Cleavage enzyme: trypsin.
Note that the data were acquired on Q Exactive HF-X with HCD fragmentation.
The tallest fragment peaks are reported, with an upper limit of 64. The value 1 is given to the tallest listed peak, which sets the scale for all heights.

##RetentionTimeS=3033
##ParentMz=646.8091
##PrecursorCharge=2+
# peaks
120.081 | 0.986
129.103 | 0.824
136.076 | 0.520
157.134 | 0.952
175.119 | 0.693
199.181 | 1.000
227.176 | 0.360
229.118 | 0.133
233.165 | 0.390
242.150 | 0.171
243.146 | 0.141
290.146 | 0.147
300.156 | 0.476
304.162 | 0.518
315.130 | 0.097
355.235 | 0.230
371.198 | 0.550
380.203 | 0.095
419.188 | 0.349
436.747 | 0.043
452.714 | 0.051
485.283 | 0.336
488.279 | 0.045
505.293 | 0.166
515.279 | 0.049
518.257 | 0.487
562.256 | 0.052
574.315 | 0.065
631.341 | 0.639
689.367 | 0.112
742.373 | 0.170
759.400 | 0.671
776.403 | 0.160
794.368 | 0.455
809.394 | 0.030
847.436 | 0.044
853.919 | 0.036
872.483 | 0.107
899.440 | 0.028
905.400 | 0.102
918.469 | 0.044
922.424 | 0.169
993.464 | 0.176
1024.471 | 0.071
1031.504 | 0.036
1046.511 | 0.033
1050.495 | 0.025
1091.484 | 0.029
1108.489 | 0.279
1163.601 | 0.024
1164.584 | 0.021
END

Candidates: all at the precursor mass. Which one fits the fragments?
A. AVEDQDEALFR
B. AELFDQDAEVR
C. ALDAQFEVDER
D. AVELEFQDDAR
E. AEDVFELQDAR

Select C (ALDAQFEVDER).

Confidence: near certain
Peak annotations:
mz,ion
175.119,y1
304.162,y2
419.188,y3
518.257,y4
794.368,y6
922.424,y7
993.464,y8
1108.489,y9
300.156,b3
905.400,y7-NH3
452.714,y7-H2O^2
157.134,a2
229.118,int(LD)
315.130,int(DAQ)
120.081,Imm-F